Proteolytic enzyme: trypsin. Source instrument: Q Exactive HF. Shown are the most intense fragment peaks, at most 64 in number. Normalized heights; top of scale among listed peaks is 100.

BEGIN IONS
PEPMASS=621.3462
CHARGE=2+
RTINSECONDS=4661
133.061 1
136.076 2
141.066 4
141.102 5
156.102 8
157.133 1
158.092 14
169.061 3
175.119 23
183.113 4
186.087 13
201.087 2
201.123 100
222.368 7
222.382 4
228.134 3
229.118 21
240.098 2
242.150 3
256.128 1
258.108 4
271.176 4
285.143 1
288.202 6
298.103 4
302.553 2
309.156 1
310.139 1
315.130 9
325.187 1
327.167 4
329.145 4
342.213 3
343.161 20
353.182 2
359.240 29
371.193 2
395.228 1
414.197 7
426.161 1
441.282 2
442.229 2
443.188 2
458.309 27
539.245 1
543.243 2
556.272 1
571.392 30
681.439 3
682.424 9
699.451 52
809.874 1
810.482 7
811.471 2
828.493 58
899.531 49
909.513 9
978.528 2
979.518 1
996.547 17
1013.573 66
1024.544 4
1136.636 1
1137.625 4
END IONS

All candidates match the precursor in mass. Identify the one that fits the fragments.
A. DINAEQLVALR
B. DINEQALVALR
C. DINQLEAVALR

A - DINAEQLVALR. How many b and y ions does each candidate match? 13 for A, 9 for B and 8 for C.

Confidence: 99%
Peak annotations: 175.119 [y1]; 288.202 [y2]; 359.240 [y3]; 458.309 [y4]; 571.392 [y5]; 699.451 [y6]; 828.493 [y7]; 899.531 [y8]; 1013.573 [y9]; 229.118 [b2]; 343.161 [b3]; 414.197 [b4]; 543.243 [b5]; 158.092 [y1-NH3]; 271.176 [y2-NH3]; 342.213 [y3-NH3]; 441.282 [y4-NH3]; 682.424 [y6-NH3]; 810.482 [y7-H2O]; 811.471 [y7-NH3]; 996.547 [y9-NH3]; 201.123 [a2]; 186.087 [internal-NA]; 201.087 [internal-AE]; 228.134 [internal-IN]; 240.098 [internal-EQ-H2O]; 242.150 [internal-QL]; 258.108 [internal-EQ]; 315.130 [internal-NAE]; 329.145 [internal-AEQ]; 353.182 [internal-EQL-H2O]; 371.193 [internal-EQL]; 442.229 [internal-AEQL]; 443.188 [internal-NAEQ]